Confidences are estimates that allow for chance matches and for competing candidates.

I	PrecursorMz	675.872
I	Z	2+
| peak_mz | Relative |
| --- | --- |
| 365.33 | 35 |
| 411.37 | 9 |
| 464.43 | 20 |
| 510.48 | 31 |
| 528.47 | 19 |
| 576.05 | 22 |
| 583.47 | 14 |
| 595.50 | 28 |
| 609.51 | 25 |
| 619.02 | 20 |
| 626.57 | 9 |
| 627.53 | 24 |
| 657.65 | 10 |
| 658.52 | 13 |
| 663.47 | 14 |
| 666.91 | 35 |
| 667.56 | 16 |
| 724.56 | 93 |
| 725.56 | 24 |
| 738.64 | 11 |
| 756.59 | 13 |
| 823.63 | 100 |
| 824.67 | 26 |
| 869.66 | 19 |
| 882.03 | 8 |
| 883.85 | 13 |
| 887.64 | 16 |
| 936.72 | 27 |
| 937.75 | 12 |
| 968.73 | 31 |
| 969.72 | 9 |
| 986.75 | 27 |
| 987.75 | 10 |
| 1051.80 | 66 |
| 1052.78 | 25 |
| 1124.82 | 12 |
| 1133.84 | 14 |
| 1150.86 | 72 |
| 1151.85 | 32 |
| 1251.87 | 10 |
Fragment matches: 365.33: y3 | 464.43: y4 | 510.48: b5-H2O | 528.47: b5 | 576.05: y10^2 | 595.50: y5 | 609.51: b6-H2O | 626.57: y11^2 | 627.53: b6 | 666.91: precursor-H2O^2 | 724.56: y6 | 725.56: y6 13C | 738.64: b7-H2O | 756.59: b7 | 823.63: y7 | 824.67: y7 13C | 869.66: b8-H2O | 887.64: b8 | 936.72: y8 | 937.75: y8 13C | 968.73: b9-H2O | 969.72: b9-H2O 13C | 986.75: b9 | 987.75: b9 13C | 1051.80: y9 | 1052.78: y9 13C | 1133.84: b10 | 1150.86: y10 | 1151.85: y10 13C | 1251.87: y11
Proposed peptide: VTVDLVEMVFAK, 99%
Mods: none; Chemical formula: C62H103N13O18S; Theoretical neutral mass: 1349.7265 Da; Share of listed intensity explained: 87%; Cleavages seen: 10 of 11; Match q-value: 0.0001

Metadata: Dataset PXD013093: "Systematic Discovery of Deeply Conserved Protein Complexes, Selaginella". Source species: Selaginella moellendorffii. Sample details: run type: fraction series; material: green tissue; extract: native protein extract, size exclusion chromatography; fraction: SEC fraction 20. Proteins were digested with trypsin. Instrument for these spectra: Orbitrap Fusion Lumos. Fragment tolerance: 0.5 m/z.